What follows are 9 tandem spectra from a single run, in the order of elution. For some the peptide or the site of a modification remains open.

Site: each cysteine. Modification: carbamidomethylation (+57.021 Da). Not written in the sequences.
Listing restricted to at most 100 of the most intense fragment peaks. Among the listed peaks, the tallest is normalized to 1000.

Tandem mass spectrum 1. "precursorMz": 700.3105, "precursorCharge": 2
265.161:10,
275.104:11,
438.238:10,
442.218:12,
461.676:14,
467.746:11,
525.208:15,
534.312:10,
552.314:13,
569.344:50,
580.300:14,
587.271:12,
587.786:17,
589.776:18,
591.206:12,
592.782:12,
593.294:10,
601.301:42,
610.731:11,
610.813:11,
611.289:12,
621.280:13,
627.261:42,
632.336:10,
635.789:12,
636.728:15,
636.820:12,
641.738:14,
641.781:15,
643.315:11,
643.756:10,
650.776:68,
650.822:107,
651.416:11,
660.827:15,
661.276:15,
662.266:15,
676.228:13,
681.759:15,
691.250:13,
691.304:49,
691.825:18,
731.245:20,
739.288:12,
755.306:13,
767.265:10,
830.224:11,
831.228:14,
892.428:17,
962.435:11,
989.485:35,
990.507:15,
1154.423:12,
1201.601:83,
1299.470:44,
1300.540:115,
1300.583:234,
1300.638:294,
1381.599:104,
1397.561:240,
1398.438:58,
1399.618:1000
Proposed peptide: RSS[Phospho]PPGHYYQK
P(correct): 60%
Competing matches: RS[Phospho]SPPGHYYQK (30%)
From protein: OCIA domain-containing protein 1 (OCIAD1, Q9NX40)
Peak assignments (first sequence): parent+ at 1399.618 | parent-H2O++ at 691.304 | y4+ at 601.301 | b10++ at 627.261 | y8+ at 989.485 | y7+ at 892.428 | b6+ at 662.266 | y3+ at 438.238

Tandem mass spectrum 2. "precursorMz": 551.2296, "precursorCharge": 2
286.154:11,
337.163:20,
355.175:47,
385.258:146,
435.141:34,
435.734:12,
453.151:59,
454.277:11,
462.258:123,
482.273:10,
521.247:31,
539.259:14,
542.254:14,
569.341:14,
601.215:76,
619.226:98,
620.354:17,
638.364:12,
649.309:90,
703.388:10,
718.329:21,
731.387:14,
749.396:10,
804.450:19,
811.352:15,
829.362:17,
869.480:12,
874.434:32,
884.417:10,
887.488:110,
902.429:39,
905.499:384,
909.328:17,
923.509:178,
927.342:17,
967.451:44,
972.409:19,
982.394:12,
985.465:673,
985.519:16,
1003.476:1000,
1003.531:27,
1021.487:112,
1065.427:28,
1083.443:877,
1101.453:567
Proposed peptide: ERS[Phospho]PS[Phospho]PLR
P(correct): 90%
Mods: phosphorylation on S3 and phosphorylation on S5 | Explained intensity: 23% | Bonds covered: 5 of 7 | From protein: Calcium-regulated heat-stable protein 1 (CARHSP1, Q9Y2V2)
Peak assignments: parent+ at 1101.453 | y3+ at 385.258 | b5-H3PO4+ at 619.226 | y5+ at 649.309 | b3+ at 453.151 | b3-H3PO4+ at 355.175 | b3-H2O+ at 435.141 | y7-H3PO4+ at 874.434 | y6-H3PO4+ at 718.329 | y7+ at 972.409 | b7-H3PO4+ at 829.362 | b7+ at 927.342 | b7-H2O+ at 909.328 | b2+ at 286.154 | y4-H3PO4+ at 454.277

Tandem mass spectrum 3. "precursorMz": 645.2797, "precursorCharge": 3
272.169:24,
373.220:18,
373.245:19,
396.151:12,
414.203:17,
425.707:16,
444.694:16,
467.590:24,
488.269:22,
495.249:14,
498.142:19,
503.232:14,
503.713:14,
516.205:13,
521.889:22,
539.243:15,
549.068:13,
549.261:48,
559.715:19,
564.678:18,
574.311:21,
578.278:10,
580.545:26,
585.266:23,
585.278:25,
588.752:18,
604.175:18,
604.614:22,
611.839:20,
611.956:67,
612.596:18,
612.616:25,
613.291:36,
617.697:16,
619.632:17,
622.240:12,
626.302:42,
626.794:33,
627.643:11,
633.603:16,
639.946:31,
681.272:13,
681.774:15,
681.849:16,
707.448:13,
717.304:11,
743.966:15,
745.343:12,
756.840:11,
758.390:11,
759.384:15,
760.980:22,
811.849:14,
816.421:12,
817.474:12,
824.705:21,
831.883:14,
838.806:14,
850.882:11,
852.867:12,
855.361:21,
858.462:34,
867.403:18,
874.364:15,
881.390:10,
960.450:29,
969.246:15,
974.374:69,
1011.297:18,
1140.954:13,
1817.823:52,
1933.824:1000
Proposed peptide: TERDT[Phospho]PGHGSGWAETPR
P(correct): 75%
Competing matches: T[Phospho]ERDTPGHGSGWAETPR (15%)
From protein: Splicing factor 3B subunit 1 (SF3B1, O75533)
Peak assignments (first sequence): parent+ at 1933.824 | b8+ at 974.374 | y10++ at 549.261 | y12++ at 626.302 | y9+ at 960.450 | parent-H3PO4+++ at 612.616 | y2+ at 272.169 | b5-H3PO4+ at 585.266 | b10++ at 559.715 | y3+ at 373.220 | b12++ iso1 at 681.774 | b11-H3PO4++ at 539.243 | y6+ at 759.384 | b9++ at 516.205 | b12++ at 681.272

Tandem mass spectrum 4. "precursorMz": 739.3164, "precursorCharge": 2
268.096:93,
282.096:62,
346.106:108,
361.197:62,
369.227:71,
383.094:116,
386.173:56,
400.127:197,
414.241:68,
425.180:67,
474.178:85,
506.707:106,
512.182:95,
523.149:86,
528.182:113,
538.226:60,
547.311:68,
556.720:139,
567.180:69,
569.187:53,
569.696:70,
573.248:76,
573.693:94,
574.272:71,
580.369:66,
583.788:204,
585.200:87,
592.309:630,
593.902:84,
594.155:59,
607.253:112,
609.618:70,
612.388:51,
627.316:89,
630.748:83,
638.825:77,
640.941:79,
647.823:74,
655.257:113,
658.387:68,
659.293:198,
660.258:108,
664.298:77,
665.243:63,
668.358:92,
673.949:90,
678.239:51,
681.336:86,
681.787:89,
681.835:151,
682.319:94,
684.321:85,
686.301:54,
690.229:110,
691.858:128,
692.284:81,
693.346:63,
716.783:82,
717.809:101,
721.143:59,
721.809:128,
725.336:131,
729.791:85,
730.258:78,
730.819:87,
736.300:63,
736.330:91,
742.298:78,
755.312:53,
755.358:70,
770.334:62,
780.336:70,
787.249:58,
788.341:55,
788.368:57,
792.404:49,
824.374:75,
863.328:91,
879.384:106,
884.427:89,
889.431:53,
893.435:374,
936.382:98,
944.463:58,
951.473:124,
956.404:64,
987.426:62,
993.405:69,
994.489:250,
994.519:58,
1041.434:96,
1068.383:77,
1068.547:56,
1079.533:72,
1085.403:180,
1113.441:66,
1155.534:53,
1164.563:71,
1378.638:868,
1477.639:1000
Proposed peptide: S[Phospho]QSTTSDVPANYK
P(correct): 55%
Competing matches: SQS[Phospho]TTSDVPANYK (30%)
From protein: TBC1 domain family member 22B (TBC1D22B, Q9NU19)
Peak assignments (first sequence): y5+ at 592.309 | y8+ at 893.435 | y9+ at 994.489 | b3+ at 383.094 | b5+ at 585.200 | y11-H2O+ at 1164.563 | b5-H2O+ at 567.180 | b7+ at 787.249 | b4-H3PO4+ at 386.173 | b8-H3PO4+ at 788.341

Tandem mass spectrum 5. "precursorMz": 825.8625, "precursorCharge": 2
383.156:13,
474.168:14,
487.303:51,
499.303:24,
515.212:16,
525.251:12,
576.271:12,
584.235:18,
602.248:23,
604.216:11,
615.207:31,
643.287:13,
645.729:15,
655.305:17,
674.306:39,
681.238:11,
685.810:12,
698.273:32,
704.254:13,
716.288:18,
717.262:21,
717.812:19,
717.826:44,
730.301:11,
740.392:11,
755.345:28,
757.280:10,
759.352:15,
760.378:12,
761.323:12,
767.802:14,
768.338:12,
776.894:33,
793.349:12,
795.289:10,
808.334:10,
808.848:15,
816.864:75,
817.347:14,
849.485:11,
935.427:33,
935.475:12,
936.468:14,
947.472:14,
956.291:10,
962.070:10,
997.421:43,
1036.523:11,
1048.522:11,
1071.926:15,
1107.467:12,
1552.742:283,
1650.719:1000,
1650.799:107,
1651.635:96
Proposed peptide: ESSPNSNPATS[Phospho]PGGIR
P(correct): 80%
Competing matches: ESSPNSNPAT[Phospho]SPGGIR (15%)
From protein: 5'-AMP-activated protein kinase subunit gamma-2 (PRKAG2, Q9UGJ0)
Peak assignments (first sequence): parent+ at 1650.719 | parent-H2O++ at 816.864 | y14++ at 717.826 | y13++ at 674.306 | y9+ at 935.427 | b7-H2O+ at 698.273 | y5+ at 499.303 | b6+ at 602.248 | b7+ at 716.288 | b6-H2O+ at 584.235 | b5+ at 515.212 | parent-NH3++ at 817.347 | b4-H2O+ at 383.156 | y15++ at 761.323 | y10++ at 525.251 | y8-H3PO4+ at 740.392

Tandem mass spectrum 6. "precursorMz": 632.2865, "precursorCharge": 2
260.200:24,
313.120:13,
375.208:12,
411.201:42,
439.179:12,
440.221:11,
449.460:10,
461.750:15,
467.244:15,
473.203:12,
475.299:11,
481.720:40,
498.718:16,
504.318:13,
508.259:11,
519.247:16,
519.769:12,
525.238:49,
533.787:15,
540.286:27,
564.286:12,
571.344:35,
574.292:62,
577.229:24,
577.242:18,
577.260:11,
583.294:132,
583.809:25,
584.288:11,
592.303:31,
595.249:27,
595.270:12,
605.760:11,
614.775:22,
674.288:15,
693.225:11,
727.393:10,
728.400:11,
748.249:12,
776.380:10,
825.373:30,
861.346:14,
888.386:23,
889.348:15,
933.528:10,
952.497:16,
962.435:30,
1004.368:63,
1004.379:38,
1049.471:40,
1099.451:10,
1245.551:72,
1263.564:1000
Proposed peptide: DVSHSS[Phospho]PVDLK
P(correct): 50%
Competing matches: DVSHS[Phospho]SPVDLK (45%)
From protein: Ligand-dependent corepressor (LCOR, Q96JN0)
Peak assignments (first sequence): parent+ at 1263.564 | parent-H3PO4++ at 583.294 | b9+ at 1004.368 | y9++ at 525.238 | internal-VSHS at 411.201 | y9+ at 1049.471 | y8++ at 481.720 | y5+ at 571.344 | y8+ at 962.435 | y7+ at 825.373 | b6-H3PO4+ at 595.249 | y2+ at 260.200 | b8+ at 889.348 | a8+ at 861.346 | y8-NH3++ at 473.203 | b6+ at 693.225 | y7-H3PO4+ at 727.393 | b10-H2O+ at 1099.451

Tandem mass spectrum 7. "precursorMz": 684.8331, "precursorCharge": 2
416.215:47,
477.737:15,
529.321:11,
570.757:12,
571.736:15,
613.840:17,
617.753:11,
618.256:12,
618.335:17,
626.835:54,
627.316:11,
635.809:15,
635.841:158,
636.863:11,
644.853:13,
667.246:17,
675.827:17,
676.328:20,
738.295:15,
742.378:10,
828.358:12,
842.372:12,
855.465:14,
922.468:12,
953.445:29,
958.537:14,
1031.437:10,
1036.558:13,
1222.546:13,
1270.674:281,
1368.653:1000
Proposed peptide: RSSTLS[Phospho]QLPGDK
P(correct): 30%
Competing matches: RSS[Phospho]TLSQLPGDK (20%); RS[Phospho]STLSQLPGDK (20%); RSST[Phospho]LSQLPGDK (20%)
From protein: C-Jun-amino-terminal kinase-interacting protein 4 (SPAG9, O60271)
Peak assignments (first sequence): parent+ at 1368.653 | parent-H3PO4++ at 635.841 | y4+ at 416.215 | b8+ at 953.445 | parent-NH3++ at 676.328 | parent-H2O++ at 675.827 | b8-H3PO4+ at 855.465 | b11+ at 1222.546 | b7-H3PO4+ at 742.378

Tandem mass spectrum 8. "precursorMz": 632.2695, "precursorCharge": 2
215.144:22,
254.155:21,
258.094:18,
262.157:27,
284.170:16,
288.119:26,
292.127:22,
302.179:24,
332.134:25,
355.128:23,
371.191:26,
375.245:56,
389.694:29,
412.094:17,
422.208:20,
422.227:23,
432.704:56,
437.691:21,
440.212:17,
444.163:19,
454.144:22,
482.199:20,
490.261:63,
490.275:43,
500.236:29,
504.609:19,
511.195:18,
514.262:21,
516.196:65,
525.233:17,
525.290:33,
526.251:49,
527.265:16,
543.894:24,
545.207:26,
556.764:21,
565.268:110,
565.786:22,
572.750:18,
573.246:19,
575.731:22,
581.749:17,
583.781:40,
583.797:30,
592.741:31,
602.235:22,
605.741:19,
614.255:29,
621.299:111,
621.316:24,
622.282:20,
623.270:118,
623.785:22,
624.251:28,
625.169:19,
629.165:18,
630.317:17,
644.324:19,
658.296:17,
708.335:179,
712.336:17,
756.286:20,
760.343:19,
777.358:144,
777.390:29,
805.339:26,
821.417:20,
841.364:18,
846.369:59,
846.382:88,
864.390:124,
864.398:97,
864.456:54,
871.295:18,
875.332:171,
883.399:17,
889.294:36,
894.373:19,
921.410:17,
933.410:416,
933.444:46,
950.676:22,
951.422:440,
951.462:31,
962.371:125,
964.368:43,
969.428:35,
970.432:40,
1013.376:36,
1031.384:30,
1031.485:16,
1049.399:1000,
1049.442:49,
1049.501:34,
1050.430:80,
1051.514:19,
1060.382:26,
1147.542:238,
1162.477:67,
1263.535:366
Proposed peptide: TLSSS[Phospho]SMDLSR
P(correct): 98%
Mods: phosphorylation on S5 | Explained intensity: 52% | Bonds covered: 8 of 10 | From protein: Kinesin light chain 2 (KLC2, Q9H0B6)
Peak assignments: y9+ at 1049.399 | y9-H3PO4+ at 951.422 | parent+ at 1263.535 | y6+ at 708.335 | y7+ at 875.332 | y7-H3PO4+ at 777.358 | y8+ at 962.371 | y8-H3PO4+ at 864.390 | parent-H2O++ at 623.270 | y5+ at 621.299 | y10+ at 1162.477 | y9-H2O++ at 516.196 | y4+ at 490.261 | y8-H3PO4++ at 432.704 | b8+ at 889.294 | y9-H2O+ at 1031.384 | b4-H2O+ at 371.191 | y10-H2O++ iso1 at 573.246 | y10-H2O++ at 572.750 | b8-H2O+ at 871.295 | y10++ at 581.749

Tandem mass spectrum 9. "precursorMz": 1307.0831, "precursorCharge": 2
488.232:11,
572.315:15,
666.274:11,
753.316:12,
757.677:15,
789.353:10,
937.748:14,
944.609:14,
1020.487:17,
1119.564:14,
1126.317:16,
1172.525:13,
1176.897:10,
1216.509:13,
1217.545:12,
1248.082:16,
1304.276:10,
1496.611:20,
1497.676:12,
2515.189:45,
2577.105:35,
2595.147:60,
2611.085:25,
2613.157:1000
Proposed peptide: VTGTEGSSSTLVDYTSTSST[Phospho]GGSPVR
P(correct): 20%
Competing matches: VTGTEGSSSTLVDYTSTS[Phospho]STGGSPVR (10%); VTGTEGSSSTLVDYTSTSSTGGS[Phospho]PVR (10%); VTGTEGSSSTLVDYTSTSS[Phospho]TGGSPVR (5%)
Peak assignments (first sequence): parent+ at 2613.157 | b11+ at 1020.487 | y6+ at 572.315 | b12+ at 1119.564 | y12+ at 1216.509 | y7+ at 753.316 | b5+ at 488.232

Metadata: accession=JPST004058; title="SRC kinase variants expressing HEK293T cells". This sample is of Homo sapiens origin. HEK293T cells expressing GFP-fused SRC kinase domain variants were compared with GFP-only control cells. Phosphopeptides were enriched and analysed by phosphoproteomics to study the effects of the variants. The protein sample was treated with trypsin for digestion.